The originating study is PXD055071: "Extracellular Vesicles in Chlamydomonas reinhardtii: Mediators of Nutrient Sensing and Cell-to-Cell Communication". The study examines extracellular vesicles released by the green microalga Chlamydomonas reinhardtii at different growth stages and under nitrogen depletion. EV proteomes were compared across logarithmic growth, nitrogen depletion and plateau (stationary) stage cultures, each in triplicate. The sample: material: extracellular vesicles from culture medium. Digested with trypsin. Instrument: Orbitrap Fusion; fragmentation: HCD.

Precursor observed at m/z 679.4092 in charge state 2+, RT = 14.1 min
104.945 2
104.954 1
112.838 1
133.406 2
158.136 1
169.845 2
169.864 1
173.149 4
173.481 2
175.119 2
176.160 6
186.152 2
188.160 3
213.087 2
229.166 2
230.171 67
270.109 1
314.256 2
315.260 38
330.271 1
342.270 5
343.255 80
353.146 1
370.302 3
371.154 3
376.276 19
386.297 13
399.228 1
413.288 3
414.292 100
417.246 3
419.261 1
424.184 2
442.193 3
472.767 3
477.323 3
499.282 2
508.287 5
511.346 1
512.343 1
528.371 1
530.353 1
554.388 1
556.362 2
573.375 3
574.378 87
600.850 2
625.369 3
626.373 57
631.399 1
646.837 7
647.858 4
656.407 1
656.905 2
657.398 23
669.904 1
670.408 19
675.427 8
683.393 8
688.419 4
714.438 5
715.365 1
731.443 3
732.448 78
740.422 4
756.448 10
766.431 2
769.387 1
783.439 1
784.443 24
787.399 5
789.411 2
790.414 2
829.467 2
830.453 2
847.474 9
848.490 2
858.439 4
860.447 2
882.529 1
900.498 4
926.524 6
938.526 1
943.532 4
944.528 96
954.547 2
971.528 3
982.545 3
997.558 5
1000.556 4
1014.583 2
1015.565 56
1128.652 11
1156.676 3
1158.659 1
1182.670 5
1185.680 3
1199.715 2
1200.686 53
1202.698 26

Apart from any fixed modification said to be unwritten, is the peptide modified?
Yes, namely a TMT 6/10/11-plex tag on the N-terminus and a TMT 6/10/11-plex tag on K9.

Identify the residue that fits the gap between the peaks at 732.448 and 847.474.
Peak-to-peak difference 115.026; matches aspartate (D), residue mass 115.027.

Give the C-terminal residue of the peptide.
Lysine, symbol K.

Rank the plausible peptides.
(tmt)-IAPDGTPTK(tmt) [99%]

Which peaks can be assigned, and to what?
int PD at 213.087, cleaved tag at 230.171, int PDG at 270.109, a1+ at 315.260, b1+ at 343.255, y1+ at 376.276, a2+ at 386.297, b2+ at 414.292, y7++ at 472.767, y2+ at 477.323, y8-H2O++ at 499.282, y8++ at 508.287, b3+ at 511.346, y3-H2O+ at 556.362, y3+ at 574.378, b4+ at 626.373, p-H2O++ at 670.408, y4+ at 675.427, b5+ at 683.393, y5-H2O+ at 714.438, y5+ at 732.448, a6+ at 756.448, b6-H2O+ at 766.431, b6+ at 784.443, y6-H2O+ at 829.467, y6-NH3+ at 830.453, y6+ at 847.474, y7-H2O+ at 926.524, y7+ at 944.528, a8+ at 954.547, b8+ at 982.545, y8-H2O+ at 997.558, y8+ at 1015.565

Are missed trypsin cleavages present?
Missed cleavages: none.

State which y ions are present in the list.
y1, y2, y3, y4, y5, y6, y7 and y8.

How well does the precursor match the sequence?
+1.5 ppm, based on a calculated m/z of 679.4082.